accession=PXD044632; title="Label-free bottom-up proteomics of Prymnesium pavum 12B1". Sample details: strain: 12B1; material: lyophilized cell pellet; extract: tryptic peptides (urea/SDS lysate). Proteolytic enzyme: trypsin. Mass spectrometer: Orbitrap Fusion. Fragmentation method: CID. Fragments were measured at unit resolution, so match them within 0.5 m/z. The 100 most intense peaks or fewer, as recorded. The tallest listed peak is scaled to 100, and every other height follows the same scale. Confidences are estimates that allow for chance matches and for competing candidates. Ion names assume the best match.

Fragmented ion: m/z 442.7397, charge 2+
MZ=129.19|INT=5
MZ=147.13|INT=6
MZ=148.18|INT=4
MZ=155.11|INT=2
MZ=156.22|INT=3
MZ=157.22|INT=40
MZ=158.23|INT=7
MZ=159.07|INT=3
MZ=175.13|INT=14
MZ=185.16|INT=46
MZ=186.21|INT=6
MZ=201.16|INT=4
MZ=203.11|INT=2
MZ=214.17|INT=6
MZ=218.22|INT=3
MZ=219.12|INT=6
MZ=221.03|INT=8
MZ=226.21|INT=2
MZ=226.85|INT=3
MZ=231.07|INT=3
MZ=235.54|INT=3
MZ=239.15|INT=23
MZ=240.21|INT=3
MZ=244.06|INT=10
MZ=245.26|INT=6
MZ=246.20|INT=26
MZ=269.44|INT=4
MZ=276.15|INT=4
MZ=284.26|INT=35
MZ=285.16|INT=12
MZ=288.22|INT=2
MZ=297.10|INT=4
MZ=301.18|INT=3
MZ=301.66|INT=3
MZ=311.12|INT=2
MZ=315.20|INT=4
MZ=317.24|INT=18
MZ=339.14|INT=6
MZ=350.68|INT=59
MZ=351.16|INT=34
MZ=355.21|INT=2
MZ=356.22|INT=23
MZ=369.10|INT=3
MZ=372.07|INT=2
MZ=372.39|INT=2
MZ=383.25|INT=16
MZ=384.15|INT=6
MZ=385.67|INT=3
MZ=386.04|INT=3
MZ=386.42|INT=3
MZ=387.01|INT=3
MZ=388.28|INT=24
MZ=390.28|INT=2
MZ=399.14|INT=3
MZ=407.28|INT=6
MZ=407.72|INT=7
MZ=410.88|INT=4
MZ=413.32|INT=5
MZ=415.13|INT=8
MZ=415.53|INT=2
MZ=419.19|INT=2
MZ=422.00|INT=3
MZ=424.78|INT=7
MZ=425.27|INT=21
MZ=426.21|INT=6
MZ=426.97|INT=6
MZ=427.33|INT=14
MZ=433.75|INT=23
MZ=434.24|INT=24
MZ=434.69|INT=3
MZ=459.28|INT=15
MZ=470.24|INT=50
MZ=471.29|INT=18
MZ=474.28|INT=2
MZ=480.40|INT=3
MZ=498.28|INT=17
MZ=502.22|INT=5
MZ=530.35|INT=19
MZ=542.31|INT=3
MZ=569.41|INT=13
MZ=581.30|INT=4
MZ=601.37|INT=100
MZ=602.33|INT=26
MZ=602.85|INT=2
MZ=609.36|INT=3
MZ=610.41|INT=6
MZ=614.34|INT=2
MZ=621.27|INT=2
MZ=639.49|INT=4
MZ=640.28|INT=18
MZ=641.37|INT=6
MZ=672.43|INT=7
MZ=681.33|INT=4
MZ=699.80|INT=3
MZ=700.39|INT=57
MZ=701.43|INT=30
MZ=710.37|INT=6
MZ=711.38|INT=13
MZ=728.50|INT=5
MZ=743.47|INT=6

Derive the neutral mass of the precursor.
By the relation M = (m/z − 1.00728) × 2, M is 883.465 Da.

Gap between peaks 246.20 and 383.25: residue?
The interval measures 137.05 and matches histidine (H), residue mass 137.06.

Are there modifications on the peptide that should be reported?
No reportable modification.

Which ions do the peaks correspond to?
175.13: y1, 246.20: y2, 383.25: y3, 470.24: y4, 601.37: y5, 700.39: y6, 350.68: y6^2+, 185.16: b2, 284.26: b3, 502.22: b5, 710.37: b7, 157.22: a2, 433.75: parent-18^2+, 384.15: y3 isotope, 471.29: y4 isotope, 602.33: y5 isotope, 701.43: y6 isotope

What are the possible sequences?
ALVMSHAR
Certainty: very strong

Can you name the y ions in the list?
y1, y2, y3, y4, y5 and y6.

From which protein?
Uncharacterized protein (AB1Y20_008642, A0AB34ITM8), residues 159 to 166.

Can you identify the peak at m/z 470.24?
m/z 470.24 represents y4, namely the last 4 residues (SHAR), charge 1+.

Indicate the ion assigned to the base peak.
m/z 601.37 is y5: the last 5 residues (MSHAR), charge 1+.